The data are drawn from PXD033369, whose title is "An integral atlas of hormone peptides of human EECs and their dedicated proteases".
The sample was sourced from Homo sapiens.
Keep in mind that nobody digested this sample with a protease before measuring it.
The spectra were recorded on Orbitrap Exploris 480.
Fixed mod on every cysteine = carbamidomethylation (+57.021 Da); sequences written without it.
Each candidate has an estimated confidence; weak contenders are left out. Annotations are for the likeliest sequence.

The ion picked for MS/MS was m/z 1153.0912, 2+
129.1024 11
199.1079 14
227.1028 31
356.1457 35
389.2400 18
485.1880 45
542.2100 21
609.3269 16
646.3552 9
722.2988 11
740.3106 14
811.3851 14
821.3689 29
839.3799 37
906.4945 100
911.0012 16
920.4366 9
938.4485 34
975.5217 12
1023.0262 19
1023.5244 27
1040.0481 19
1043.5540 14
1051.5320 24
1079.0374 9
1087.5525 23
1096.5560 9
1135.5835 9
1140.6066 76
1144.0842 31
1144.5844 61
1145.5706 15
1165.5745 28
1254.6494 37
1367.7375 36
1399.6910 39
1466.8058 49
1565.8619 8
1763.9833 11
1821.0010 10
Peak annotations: 389.2400 y(3) +KEI; 609.3269 y(5) +GY; 906.4945 y(8) +PSL; 1043.5540 y(9) +H; 1140.6066 y(10) +P; 1254.6494 y(11) +N; 1367.7375 y(12) +L; 1466.8058 y(13) +V; 1565.8619 y(14) +V; 1763.9833 y(16) +PT; 1821.0010 y(17) +G; 911.0012 y(17)++; 975.5217 y(18)++ +E; 1040.0481 y(19)++ +E; 227.1028 b(2) +PE; 356.1457 b(3) +E; 485.1880 b(4) +E; 542.2100 b(5) +G; 740.3106 b(7) +PT; 839.3799 b(8) +V; 938.4485 b(9) +V; 1051.5320 b(10) +L; 1165.5745 b(11) +N; 1399.6910 b(13) +PH; 1023.0262 b(19)++; 1087.5525 b(20)++ +E; 722.2988 b(7)-H2O; 821.3689 b(8)-H2O; 920.4366 b(9)-H2O; 1079.0374 b(20)-NH3++; 199.1079 a(2); 811.3851 a(8); 1144.0842 prec-H2O++; 1144.5844 prec-NH3++; 646.3552 int(PSLGYK); 1023.5244 b(19)++ M+1
Best hit: PEEEGPTVVLNPHPSLGYKEI
How sure: very high
Lower-ranked matches: none found
Molecular formula: C104H161N25O34 | Theoretical neutral mass: 2304.1638 Da | Explained intensity: 96% | Protein match: Chromogranin-A (CHGA, P10645) | Measured neutral mass: 2304.168 Da